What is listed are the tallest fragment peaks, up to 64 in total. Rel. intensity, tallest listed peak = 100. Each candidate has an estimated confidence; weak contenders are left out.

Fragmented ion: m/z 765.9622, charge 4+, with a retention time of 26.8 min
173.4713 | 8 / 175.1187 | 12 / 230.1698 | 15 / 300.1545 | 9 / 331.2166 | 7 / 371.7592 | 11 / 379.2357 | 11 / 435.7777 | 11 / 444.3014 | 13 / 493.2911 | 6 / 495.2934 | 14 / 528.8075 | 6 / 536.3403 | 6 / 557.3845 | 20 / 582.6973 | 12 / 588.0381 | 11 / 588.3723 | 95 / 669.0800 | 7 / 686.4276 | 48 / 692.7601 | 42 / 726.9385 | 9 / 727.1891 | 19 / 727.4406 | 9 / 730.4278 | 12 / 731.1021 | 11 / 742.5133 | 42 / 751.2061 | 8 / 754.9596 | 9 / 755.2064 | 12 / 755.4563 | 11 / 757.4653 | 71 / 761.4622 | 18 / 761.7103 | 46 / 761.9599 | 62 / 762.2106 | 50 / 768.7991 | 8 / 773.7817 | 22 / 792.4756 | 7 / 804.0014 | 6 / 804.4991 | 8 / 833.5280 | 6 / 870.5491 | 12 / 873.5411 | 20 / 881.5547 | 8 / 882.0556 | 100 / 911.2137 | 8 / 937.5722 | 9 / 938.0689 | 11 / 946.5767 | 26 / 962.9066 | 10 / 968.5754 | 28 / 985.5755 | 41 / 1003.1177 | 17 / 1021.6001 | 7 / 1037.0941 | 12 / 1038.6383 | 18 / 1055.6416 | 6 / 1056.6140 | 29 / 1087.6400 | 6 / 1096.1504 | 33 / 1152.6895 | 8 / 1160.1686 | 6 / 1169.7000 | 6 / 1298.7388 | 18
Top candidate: (tmt)-TLLEAIDAIEPPK(tmt)RPTDK(tmt)PLR
Confidence in the match: near certain
Other candidates: nothing close
Mods: a TMT 6/10/11-plex tag on the N-terminus, a TMT 6/10/11-plex tag on K13 and a TMT 6/10/11-plex tag on K18
Monoisotopic mass: 3059.8315 Da
Mass error: -3.9 ppm
Bond coverage: 14 of 20
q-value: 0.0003
Source protein: Elongation factor 1-alpha (CTHT_0012210, G0S136)
Species: Chaetomium thermophilum
Observed mass: 3059.820 Da
Order not fixed by the main ion series: P12-R14, P15-D17, K18-L20
Ions assigned: 882.0556: y11 2+; 588.3723: y11 3+; 757.4653: b5; 761.9599: prec-NH3 4+ isotope; 762.2106: prec-NH3 4+ 2nd isotope; 686.4276: b4; 761.7103: prec-NH3 4+; 742.5133: y4; 692.7601: y14 3+; 985.5755: b7; 1096.1504: y15 2+; 1056.6140: b8; 946.5767: y12 2+; 773.7817: b17 3+; 557.3845: b3; 873.5411: y11-NH3 2+; 761.4622: prec-H2O 4+; 1298.7388: b10; 1038.6383: y14 2+; 1003.1177: y13 2+; 230.1698: whole tag; 444.3014: b2; 870.5491: b6; 175.1187: y1; 938.0689: y12-NH3 2+; 371.7592: y4 2+; 731.1021: y15 3+; 962.9066: b20 3+; 300.1545: AID internal; 937.5722: y12-H2O 2+; 1152.6895: y16 2+; 768.7991: y16 3+; 331.2166: b1; 792.4756: y17 3+; 669.0800: y13 3+; 1160.1686: b17 2+; 1087.6400: y15-NH3 2+; 1169.7000: b9; 833.5280: y10 2+; 1055.6416: y7

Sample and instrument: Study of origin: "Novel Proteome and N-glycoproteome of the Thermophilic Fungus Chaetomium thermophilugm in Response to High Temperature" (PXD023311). The material is from Thermochaetoides thermophila. Experimental condition: strain: CGMCC 3.17990; material: mycelium; medium: CCM medium; time: 3 days growth; temperature: 30, 50 and 55 °C mixed in one TMT set; fraction: 17. Cleavage enzyme: trypsin. Acquired on Q Exactive Plus with HCD.